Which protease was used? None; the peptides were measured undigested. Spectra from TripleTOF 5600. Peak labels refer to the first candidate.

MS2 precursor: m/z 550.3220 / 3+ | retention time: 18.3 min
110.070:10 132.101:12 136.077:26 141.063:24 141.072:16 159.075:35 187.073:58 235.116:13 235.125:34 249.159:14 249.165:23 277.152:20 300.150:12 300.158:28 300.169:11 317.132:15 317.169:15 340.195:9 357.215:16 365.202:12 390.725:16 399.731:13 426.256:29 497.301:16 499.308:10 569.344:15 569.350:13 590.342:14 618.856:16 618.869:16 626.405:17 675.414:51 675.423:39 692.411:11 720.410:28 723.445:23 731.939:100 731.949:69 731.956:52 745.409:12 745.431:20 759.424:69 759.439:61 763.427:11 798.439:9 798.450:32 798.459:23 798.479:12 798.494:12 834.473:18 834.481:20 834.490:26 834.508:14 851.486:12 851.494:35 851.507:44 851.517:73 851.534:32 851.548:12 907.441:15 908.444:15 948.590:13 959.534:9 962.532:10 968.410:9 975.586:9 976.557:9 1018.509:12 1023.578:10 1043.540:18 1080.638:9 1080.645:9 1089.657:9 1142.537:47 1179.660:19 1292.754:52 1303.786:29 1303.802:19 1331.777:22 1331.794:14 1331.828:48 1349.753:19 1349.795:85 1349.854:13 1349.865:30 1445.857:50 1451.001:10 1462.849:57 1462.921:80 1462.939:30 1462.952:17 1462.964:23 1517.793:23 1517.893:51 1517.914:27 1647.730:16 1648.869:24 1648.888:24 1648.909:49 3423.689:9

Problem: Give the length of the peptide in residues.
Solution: Peptide length = 14 residues.

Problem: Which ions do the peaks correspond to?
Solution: 132.101 -> y1 | 357.215 -> y3 | 626.405 -> y5 | 851.507 -> y7 | 426.256 -> y7++ | 1080.638 -> y9 | 618.856 -> y10++ | 1349.795 -> y11 | 675.414 -> y11++ | 1462.921 -> y12 | 731.949 -> y12++ | 187.073 -> b2 | 300.158 -> b3 | 569.344 -> b5 | 798.450 -> b7 | 399.731 -> b7++ | 1023.578 -> b9 | 1179.660 -> b10 | 590.342 -> b10++ | 1292.754 -> b11 | 1517.893 -> b13 | 759.424 -> b13++ | 340.195 -> y3-NH3 | 834.481 -> y7-NH3 | 962.532 -> y8-NH3 | 1331.794 -> y11-H2O | 1445.857 -> y12-NH3 | 723.445 -> y12-NH3++ | 390.725 -> b7-H2O++ | 159.075 -> a2 | 499.308 -> internal IRTQ | 720.410 -> internal PQRLPQ

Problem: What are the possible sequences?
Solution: GELIRTQPQRLPQL (very strong)

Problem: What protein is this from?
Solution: MyoD family inhibitor domain-containing protein (MDFIC, Q9P1T7), residues 68 to 81.